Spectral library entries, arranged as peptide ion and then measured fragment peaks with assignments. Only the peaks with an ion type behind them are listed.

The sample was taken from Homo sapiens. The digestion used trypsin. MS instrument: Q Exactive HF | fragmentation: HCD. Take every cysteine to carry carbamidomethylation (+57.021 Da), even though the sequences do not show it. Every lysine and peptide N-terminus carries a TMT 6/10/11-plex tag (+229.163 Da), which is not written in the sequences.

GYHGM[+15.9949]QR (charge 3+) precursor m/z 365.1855
110.072 (100) (Imm-H)
112.087 (4) (Imm-R-17)
136.076 (10) (Imm-Y)
157.108 (2) (y1-18)
158.092 (6) (y1-17)
175.119 (19) (y1)
195.088 (2) (internal-HG)
230.170 (18) (tag ion)
259.197 (6) (a1)
286.151 (6) (y2-17)
287.191 (37) (b1)
294.160 (9) (b3^2+)
303.177 (8) (y2)
322.671 (5) (b4^2+)
343.852 (2) (p-64^3+)
386.214 (7) (y3-64)
422.260 (43) (a2)
443.236 (41) (y4-64)
450.255 (40) (b2)
507.234 (3) (y4)
559.319 (1) (a3)
580.295 (3) (y5-64)
587.315 (2) (b3)
Confidence: 0.99